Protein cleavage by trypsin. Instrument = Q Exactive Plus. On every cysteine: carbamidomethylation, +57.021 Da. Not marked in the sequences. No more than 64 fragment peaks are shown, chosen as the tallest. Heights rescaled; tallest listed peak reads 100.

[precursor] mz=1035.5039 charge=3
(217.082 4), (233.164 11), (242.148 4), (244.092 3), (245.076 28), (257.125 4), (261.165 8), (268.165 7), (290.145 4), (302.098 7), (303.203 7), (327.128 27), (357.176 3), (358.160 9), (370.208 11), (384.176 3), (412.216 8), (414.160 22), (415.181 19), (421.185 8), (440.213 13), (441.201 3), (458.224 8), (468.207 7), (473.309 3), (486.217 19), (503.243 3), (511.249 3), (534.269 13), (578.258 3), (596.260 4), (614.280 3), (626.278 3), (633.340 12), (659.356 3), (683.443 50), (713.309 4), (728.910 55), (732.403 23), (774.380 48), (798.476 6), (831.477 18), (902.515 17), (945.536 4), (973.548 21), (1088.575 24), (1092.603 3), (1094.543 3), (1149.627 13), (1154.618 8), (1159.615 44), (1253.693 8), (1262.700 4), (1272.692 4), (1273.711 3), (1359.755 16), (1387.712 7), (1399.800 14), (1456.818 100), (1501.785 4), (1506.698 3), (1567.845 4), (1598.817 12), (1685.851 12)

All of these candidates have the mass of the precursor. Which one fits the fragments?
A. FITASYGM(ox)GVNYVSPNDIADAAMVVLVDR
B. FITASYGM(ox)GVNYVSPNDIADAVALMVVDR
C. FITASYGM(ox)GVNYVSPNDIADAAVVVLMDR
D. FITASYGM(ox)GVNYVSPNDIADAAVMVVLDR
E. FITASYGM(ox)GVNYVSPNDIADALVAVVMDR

Chosen: C (FITASYGM(ox)GVNYVSPNDIADAAVVVLMDR).

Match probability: 99%
Peak assignments: 233.16 a2, 242.15 internal AAV, 261.17 b2, 290.15 y2, 327.13 internal PND, 357.18 internal DAAV, 414.16 internal SPND, 415.18 internal DIAD, 421.19 y3, 440.21 internal PNDI, 511.25 internal PNDIA, 534.27 y4, 626.28 internal PNDIAD, 633.34 y5, 732.40 y6, 831.48 y7, 902.52 y8, 973.55 y9, 1088.58 y10, 1159.62 y11, 1272.69 y12, 1387.71 y13, 1501.79 y14, 1506.70 b14, 1598.82 y15, 1685.85 y16